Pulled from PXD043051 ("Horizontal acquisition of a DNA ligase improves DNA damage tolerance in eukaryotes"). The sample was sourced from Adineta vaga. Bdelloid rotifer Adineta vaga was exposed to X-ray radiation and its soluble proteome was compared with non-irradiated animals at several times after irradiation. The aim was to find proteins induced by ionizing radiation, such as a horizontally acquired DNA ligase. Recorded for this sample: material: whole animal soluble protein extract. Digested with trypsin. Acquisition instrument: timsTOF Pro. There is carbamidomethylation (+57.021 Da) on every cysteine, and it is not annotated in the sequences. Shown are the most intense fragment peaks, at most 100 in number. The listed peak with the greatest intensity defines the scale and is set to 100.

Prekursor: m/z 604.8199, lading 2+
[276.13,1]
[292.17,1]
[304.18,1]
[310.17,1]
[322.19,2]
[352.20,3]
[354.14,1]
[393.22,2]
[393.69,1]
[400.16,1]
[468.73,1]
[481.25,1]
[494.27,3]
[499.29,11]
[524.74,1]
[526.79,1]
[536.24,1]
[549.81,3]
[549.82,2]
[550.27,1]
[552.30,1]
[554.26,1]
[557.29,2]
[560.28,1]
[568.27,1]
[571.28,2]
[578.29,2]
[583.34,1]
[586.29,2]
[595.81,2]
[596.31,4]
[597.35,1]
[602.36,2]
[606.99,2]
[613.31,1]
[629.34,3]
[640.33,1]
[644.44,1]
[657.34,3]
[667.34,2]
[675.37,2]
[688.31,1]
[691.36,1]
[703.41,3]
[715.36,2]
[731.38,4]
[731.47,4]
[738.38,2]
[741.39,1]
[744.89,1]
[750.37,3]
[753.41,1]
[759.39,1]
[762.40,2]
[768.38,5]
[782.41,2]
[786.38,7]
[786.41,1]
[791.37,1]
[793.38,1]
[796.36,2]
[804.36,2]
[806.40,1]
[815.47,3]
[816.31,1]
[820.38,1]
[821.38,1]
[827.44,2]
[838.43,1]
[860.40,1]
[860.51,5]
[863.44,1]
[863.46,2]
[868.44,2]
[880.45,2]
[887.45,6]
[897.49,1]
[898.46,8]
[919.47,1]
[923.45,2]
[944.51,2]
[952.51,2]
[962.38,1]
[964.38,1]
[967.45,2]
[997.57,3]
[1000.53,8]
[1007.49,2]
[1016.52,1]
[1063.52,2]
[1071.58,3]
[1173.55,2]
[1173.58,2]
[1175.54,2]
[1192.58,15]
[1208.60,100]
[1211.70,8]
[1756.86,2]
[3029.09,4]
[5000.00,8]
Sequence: HALATYELYK 99%
Mass error: +1.3 ppm | Neutral mass: 1207.625 Da
Peak annotations:
y8: 1000.53
b7: 786.38
y7: 887.45
b7-H2O: 768.38
parent-NH3++: 596.31
b5: 494.27
b6: 657.34
y9: 1071.58
a6: 629.34
parent-H2O++: 595.81
y5: 715.36
b3: 322.19
b4: 393.22
b3-H2O: 304.18
y4: 552.30
y2: 310.17
y2-H2O: 292.17
b7++: 393.69